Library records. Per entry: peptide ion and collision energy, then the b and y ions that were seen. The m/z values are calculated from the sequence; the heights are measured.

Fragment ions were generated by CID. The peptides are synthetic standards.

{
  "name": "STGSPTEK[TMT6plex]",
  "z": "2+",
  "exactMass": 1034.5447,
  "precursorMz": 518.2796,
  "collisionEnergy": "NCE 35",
  "peaks": [[189.087, 60, "b2+"], [246.108, 20, "b3+"], [333.140, 260, "b4+"], [352.213, 1000, "y4++"], [376.276, 210, "y1+"], [395.729, 120, "y5++"], [424.240, 180, "y6++"], [430.193, 30, "b5+"], [474.764, 70, "y7++"], [505.318, 150, "y2+"], [531.241, 60, "b6+"], [606.366, 80, "y3+"], [660.284, 40, "b7+"], [703.419, 900, "y4+"], [790.451, 40, "y5+"], [847.472, 100, "y6+"]]
}

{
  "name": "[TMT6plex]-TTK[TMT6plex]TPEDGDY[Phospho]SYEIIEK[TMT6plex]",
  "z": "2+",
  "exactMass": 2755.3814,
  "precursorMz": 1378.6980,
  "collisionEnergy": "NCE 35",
  "peaks": [[505.318, 60, "y2+"], [618.402, 80, "y3+"], [702.375, 10, "b9++"], [731.486, 70, "y4+"], [789.523, 110, "b3+"], [860.529, 30, "y5+"], [890.571, 200, "b4+"], [987.624, 10, "b5+"], [1013.458, 30, "b13++"], [1023.592, 30, "y6+"], [1070.000, 40, "b14++"], [1110.624, 40, "y7+"], [1116.667, 80, "b6+"], [1191.064, 20, "b16++"], [1213.593, 170, "y16++"], [1231.693, 1000, "b7+"], [1288.715, 30, "b8+"], [1353.654, 150, "y8+"], [1403.742, 140, "b9+"], [1468.681, 10, "y9+"], [1525.703, 670, "y10+"], [1640.729, 50, "y11+"], [1646.771, 10, "b10+"], [1769.772, 50, "y12+"], [1866.825, 90, "y13+"], [1967.872, 20, "y14+"]]
}

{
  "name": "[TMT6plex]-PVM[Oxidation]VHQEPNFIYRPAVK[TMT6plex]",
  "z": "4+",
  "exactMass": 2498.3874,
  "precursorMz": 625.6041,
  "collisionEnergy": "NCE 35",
  "peaks": [[359.232, 20, "y7+++"], [376.276, 30, "y1+"], [405.231, 40, "b5++"], [426.291, 20, "b2+"], [469.260, 50, "b6++"], [475.344, 20, "y2+"], [478.620, 30, "y10+++"], [481.803, 30, "y6++"], [533.781, 100, "b7++"], [538.345, 30, "y7++"], [573.327, 40, "b3+"], [582.308, 30, "b8++"], [610.007, 1000, "y13+++"], [611.879, 40, "y8++"], [639.329, 10, "b9++"], [643.434, 70, "y4+"], [668.901, 20, "y9++"], [672.395, 60, "b4+"], [675.691, 10, "b15+++"], [708.714, 30, "b16+++"], [712.863, 30, "b10++"], [717.427, 710, "y10++"], [769.405, 20, "b11++"], [781.948, 180, "y11++"], [809.454, 40, "b5+"], [845.978, 210, "y12++"], [850.937, 10, "b12++"], [914.507, 20, "y13++"]]
}

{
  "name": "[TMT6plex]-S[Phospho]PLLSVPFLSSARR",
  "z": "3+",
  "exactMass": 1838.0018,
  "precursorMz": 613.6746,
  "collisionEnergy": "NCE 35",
  "peaks": [[175.119, 10, "y1+"], [245.148, 20, "y4++"], [345.206, 10, "y6++"], [397.169, 150, "b1+"], [402.257, 10, "y3+"], [467.267, 130, "y8++"], [489.289, 40, "y4+"], [516.801, 30, "y9++"], [560.317, 60, "y10++"], [576.321, 50, "y5+"], [607.305, 10, "b3+"], [673.401, 20, "y12++"], [689.405, 20, "y6+"], [720.389, 50, "b4+"], [721.928, 1000, "y13++"], [807.422, 10, "b5+"], [832.952, 40, "b13++"], [836.474, 10, "y7+"], [906.490, 10, "b6+"], [933.526, 50, "y8+"]]
}